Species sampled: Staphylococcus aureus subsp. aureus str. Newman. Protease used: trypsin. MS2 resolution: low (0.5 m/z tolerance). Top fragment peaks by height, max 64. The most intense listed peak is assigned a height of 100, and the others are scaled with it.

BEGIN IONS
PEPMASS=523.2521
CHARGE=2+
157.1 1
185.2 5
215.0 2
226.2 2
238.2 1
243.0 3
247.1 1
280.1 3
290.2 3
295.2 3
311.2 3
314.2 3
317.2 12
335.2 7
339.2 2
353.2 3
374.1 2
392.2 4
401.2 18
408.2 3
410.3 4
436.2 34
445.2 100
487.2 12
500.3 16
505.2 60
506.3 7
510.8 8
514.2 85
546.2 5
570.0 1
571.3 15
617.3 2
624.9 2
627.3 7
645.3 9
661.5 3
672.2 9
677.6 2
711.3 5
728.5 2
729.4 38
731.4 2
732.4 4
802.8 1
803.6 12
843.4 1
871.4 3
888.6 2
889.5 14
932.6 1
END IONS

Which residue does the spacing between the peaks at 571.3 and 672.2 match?
Measured gap 100.9 versus residue mass 101.0: a match to threonine (T).

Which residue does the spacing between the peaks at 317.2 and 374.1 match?
Observed difference: 56.9. Matching residue: glycine (G). Residue mass: 57.0.

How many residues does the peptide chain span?
Peptide length = 10 residues.

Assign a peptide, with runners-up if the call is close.
* GVC[Carbamidomethyl]GTAVSER[Label:13C(6)15N(4)] 99%

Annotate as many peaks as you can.
445.2 is y8++, 514.2 is precursor-H2O++, 729.4 is y7, 401.2 is y3, 500.3 is y4, 571.3 is y5, 889.5 is y8, 317.2 is b3, 672.2 is y6, 645.3 is b7, 627.3 is b7-H2O, 546.2 is b6, 185.2 is y1, 732.4 is b8, 314.2 is y2, 871.4 is y8-H2O, 374.1 is b4, 843.4 is b9-H2O